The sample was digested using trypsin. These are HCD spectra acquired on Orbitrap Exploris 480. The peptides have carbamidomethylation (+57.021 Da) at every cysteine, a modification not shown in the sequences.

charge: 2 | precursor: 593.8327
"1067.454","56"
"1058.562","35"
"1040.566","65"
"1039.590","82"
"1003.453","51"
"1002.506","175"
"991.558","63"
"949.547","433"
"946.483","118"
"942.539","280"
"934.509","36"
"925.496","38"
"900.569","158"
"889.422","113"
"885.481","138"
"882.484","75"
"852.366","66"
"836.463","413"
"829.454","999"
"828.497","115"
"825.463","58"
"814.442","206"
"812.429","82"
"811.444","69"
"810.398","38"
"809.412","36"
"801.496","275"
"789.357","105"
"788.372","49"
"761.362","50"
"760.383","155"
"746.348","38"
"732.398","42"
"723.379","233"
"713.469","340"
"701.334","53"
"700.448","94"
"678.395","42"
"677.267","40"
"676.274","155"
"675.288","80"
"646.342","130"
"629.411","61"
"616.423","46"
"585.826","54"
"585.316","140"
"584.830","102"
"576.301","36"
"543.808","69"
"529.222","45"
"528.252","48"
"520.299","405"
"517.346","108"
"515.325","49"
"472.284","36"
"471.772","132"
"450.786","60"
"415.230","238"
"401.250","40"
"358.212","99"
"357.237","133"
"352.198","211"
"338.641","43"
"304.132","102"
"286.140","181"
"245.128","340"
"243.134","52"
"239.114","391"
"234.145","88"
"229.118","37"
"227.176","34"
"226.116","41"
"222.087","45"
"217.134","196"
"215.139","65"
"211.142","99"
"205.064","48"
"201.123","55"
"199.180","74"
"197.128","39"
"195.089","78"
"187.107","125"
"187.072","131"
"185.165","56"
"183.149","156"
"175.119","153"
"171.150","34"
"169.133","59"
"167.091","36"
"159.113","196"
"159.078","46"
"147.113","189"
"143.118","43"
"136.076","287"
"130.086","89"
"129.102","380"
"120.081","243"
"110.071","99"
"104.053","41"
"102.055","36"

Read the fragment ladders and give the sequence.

A precursor at m/z 593.8327 with charge 2+ means a neutral mass of 1185.651 Da.

The y ions, taken from the C-terminus, build up from water plus a proton (19.018):
y1 147.113: +128.095 = K
y2 234.145: +87.032 = S
y 732.398: +498.253 = a gap that this step does not resolve
y 829.454: +97.056 = P
y 942.539: +113.085 = L/I
y 1039.590: +97.051 = P
Step from the final y ion to the whole peptide (MH+): 147.07 = F

The b ladder begins at 1.007 (a proton) and is read from the N-terminus:
b2 245.128: +244.121 = a gap that could be F + P, or L/I + M
b3 358.212: +113.084 = L/I
b 825.463: +467.251 = a gap that this step does not resolve
The gap from the last b ion to the whole peptide (MH+, less water) is 343.18, which corresponds to a gap that this step does not resolve

Given the precursor mass, the b ion at 825.463 and the y ion at 732.398 break bonds that are 370.20 apart: a gap that this step does not resolve
Given the precursor mass, the b ion at 825.463 and the y ion at 234.145 break bonds that are 128.06 apart: Q

From these steps alone: FPLP{370.20}QSK. Each L may be isoleucine.

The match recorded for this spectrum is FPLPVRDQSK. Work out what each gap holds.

370.20 Da is VRD, whose residues add up to 370.196.
The whole peptide comes to 1185.651 Da, against 1185.651 measured.

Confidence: 0.99
Identified fragments:
  120.08 imm(F)
  129.10 y(1)-H2O
  130.09 y(1)-NH3
  147.11 y(1)
  217.13 a(2)
  234.15 y(2)
  245.13 b(2)
  358.21 b(3)
  415.23 y(7) 2+
  471.77 y(8) 2+
  520.30 y(9) 2+
  584.83 precursor-H2O 2+
  585.32 precursor-NH3 2+
  678.40 int(PLPVRD)
  732.40 y(6)
  811.44 y(7)-H2O
  812.43 y(7)-NH3
  825.46 b(7)
  829.45 y(7)
  942.54 y(8)
  1039.59 y(9)
Likely also present: DAVVTAVINKR/2 at m/z 593.35, with y(1) 175.12, b(2) 187.07, b(3) 286.14, y(5) 629.41, y(6) 700.45, y(7) 801.50